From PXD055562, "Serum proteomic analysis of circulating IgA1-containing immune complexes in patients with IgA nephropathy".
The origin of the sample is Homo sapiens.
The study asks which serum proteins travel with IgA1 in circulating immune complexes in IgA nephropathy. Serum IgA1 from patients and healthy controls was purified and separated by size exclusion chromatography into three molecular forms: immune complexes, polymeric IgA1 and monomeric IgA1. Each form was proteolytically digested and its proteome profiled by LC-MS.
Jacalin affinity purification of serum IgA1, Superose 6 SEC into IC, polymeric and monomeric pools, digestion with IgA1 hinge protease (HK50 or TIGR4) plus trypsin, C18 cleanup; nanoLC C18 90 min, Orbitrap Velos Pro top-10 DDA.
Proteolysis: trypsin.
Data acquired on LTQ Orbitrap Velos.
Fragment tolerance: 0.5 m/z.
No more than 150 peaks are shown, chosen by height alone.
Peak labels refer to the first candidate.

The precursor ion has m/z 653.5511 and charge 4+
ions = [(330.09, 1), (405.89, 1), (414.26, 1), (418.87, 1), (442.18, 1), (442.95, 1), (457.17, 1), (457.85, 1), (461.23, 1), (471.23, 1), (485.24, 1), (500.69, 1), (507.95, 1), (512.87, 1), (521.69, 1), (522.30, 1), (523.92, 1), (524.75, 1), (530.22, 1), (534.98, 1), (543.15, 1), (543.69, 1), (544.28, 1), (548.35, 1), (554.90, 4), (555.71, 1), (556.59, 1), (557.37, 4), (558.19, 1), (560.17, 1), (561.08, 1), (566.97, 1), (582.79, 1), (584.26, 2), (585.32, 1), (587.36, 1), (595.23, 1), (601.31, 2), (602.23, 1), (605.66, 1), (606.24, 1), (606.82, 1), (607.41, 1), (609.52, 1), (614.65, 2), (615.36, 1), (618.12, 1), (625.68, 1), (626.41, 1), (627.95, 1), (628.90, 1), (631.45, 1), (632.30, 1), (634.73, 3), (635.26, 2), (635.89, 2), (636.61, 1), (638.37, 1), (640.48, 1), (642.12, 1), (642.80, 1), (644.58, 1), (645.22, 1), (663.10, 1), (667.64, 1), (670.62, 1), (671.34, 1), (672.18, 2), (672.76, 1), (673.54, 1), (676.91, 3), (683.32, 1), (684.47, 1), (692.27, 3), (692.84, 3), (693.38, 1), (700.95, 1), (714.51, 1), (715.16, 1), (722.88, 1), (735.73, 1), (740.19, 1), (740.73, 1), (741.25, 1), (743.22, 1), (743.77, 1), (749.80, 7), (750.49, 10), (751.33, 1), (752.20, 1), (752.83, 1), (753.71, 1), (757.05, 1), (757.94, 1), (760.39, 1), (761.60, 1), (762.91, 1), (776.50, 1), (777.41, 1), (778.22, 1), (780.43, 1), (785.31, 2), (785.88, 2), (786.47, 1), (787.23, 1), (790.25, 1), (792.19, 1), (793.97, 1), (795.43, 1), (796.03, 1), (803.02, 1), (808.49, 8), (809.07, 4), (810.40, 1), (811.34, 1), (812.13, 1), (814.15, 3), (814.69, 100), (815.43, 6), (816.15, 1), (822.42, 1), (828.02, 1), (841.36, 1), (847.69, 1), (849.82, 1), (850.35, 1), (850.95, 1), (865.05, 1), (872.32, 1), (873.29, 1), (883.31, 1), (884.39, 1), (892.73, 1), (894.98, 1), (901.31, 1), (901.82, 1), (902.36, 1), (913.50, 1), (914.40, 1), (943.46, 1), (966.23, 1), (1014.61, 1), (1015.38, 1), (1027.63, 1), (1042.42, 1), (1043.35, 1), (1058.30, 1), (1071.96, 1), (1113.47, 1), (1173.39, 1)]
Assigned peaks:
y23 3+: 814.69
y23-H2O 3+: 808.49
y14 2+: 749.80
y10 2+: 554.90
b11 2+: 557.37
y12 2+: 634.73
y19 3+: 676.91
b12 2+: 614.65
Interpretation: AVGDKLPECEADDGCPKPPEIAHGY
ID confidence: 0.90
Formula: C112H171N29O39S2
Theoretical neutral mass: 2610.1730 Da
Share of listed intensity explained: 59%
From protein: Haptoglobin (HP, P00738)
Position in protein: 78-102
Species: Homo sapiens